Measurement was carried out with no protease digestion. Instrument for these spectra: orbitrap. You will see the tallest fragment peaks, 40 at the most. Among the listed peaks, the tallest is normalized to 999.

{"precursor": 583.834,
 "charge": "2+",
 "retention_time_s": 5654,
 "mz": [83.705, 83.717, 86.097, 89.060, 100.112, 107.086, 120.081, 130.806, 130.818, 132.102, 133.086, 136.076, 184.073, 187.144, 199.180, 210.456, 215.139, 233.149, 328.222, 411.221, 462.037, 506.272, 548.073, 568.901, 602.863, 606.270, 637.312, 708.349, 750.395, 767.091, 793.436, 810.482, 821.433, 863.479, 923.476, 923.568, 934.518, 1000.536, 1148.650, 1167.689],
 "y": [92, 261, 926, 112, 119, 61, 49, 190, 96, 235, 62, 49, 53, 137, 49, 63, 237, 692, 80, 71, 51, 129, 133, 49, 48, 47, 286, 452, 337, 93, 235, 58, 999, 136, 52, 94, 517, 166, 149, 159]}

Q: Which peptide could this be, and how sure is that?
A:
* APSHLMALLTL: 99%

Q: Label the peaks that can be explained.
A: 821.433 -> b8, 86.097 -> Imm-L/I, 233.149 -> y2, 934.518 -> b9, 708.349 -> b7, 637.312 -> b6, 215.139 -> y2-H2O, 132.102 -> y1, 793.436 -> a8, 506.272 -> b5, 328.222 -> y3-H2O, 411.221 -> b8²⁺

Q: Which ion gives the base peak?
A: The peak at m/z 821.433 is b8: the first 8 residues (APSHLMAL), charge 1+.

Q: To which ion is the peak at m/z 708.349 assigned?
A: At m/z 708.349 the ion is b7, which denotes the first 7 residues (APSHLMA), charge 1+.